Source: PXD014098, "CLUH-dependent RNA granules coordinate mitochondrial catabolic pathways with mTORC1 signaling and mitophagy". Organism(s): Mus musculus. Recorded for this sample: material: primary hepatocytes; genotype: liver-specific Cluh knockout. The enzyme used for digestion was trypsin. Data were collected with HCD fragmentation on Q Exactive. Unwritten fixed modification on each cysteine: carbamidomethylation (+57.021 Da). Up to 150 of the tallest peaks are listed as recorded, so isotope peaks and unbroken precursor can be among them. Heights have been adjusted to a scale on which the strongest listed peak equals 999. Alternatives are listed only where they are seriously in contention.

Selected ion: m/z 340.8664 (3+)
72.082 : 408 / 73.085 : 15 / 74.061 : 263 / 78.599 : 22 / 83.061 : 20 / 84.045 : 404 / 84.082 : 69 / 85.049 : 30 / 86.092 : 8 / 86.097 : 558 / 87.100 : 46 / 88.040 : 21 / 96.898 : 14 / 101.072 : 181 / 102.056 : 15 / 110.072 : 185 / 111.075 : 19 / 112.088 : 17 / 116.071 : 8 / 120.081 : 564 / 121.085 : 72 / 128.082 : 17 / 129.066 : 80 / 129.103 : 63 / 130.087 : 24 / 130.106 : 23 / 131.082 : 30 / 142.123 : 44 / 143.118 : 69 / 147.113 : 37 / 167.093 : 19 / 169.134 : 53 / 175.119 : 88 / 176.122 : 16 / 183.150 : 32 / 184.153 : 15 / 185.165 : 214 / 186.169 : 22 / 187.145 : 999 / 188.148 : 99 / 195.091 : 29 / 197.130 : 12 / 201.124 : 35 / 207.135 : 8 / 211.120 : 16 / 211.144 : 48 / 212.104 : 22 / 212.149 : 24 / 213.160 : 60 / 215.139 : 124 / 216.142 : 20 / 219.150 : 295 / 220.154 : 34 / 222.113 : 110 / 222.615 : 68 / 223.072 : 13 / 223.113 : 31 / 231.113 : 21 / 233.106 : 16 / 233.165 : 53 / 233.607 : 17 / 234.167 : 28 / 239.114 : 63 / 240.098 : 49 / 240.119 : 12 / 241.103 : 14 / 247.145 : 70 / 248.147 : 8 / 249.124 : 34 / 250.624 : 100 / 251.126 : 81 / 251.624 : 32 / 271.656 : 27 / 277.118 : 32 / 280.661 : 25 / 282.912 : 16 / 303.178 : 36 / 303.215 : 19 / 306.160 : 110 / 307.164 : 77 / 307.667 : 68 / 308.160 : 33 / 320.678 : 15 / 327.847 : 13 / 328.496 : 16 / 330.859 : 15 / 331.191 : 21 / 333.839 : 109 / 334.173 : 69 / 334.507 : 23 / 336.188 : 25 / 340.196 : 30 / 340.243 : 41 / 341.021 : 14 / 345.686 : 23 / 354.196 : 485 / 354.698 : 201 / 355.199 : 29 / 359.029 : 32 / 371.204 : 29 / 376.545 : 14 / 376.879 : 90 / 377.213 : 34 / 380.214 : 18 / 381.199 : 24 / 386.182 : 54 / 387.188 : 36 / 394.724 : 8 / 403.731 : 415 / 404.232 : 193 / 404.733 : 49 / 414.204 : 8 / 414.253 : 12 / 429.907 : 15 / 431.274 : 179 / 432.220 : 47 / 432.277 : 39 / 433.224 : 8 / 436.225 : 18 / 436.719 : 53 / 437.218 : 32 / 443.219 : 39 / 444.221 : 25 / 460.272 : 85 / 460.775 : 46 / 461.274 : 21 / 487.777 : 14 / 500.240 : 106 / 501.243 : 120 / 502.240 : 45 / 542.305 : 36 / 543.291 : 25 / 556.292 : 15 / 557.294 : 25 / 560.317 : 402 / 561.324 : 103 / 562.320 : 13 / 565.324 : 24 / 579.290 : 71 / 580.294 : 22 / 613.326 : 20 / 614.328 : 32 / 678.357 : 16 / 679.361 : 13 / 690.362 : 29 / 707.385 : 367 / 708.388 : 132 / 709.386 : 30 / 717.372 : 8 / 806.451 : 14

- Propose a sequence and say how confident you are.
  TLVFEQRK (99%)

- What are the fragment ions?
  147.11 y1+ +K
74.06 y1++
303.22 y2+ +R
431.27 y3+ +Q
560.32 y4+ +E
280.66 y4++
707.39 y5+ +F
354.20 y5++
806.45 y6+ +V
403.73 y6++
460.27 y7++ +L
215.14 b2+ +TL
129.10 y1-H2O+
130.09 y1-NH3+
542.31 y4-H2O+
543.29 y4-NH3+
271.66 y4-H2O++
690.36 y5-NH3+
345.69 y5-NH3++
394.72 y6-H2O++
197.13 b2-H2O+
187.15 a2+
185.17 internal LV-CO
213.16 internal LV
219.15 internal VF-CO
247.15 internal VF
249.12 internal FE-CO
277.12 internal FE
72.08 imm. V
84.05 imm. E-H2O
84.08 imm. K-NH3
86.10 imm. L/I
101.07 imm. Q
102.06 imm. E
112.09 imm. R-NH3
120.08 imm. F
73.09 imm. V iso1
85.05 imm. E-H2O iso1
87.10 imm. L/I iso1
121.09 imm. F iso1
186.17 internal LV-CO iso1
188.15 a2+ iso1
216.14 b2+ iso1
220.15 internal VF-CO iso1
248.15 internal VF iso1
354.70 y5++ iso1
355.20 y5++ iso2
404.23 y6++ iso1
404.73 y6++ iso2
432.28 y3+ iso1
460.78 y7++ iso1
461.27 y7++ iso2
561.32 y4+ iso1
708.39 y5+ iso1
709.39 y5+ iso2

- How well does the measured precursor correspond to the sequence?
  From the calculated m/z, 340.8661, an error of +1.0 ppm follows.

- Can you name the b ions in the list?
  b2.